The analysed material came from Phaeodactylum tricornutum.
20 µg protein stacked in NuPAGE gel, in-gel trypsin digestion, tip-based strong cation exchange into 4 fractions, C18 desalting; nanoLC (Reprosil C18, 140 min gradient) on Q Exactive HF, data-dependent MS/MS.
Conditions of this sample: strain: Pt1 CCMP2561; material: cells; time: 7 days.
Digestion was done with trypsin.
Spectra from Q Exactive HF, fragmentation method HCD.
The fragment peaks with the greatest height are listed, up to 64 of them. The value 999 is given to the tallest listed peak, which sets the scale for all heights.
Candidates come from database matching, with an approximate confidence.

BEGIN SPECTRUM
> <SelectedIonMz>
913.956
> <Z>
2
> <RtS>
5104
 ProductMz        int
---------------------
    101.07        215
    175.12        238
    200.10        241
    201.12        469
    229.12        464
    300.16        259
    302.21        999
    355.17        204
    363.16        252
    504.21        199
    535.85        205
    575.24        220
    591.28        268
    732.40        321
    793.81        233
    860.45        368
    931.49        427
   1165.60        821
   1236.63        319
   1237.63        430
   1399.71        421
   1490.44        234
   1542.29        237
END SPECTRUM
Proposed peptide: DLAQYASFAQTLQQSR - 99%
Elemental formula: C79H123N23O27
Source protein: Cell division cycle protein 48 (hCdc48, B5Y3R0)
Residues: 751-766
Taxon: Phaeodactylum tricornutum
Fragment assignments:
m/z 1165.60: y10
m/z 201.12: a2
m/z 229.12: b2
m/z 1237.63: y11 M+1
m/z 931.49: y8
m/z 1399.71: y12
m/z 860.45: y7
m/z 732.40: y6
m/z 1236.63: y11
m/z 591.28: b5
m/z 300.16: b3
m/z 363.16: int. AQY
m/z 200.10: int. AQ
m/z 175.12: y1
m/z 101.07: immonium Q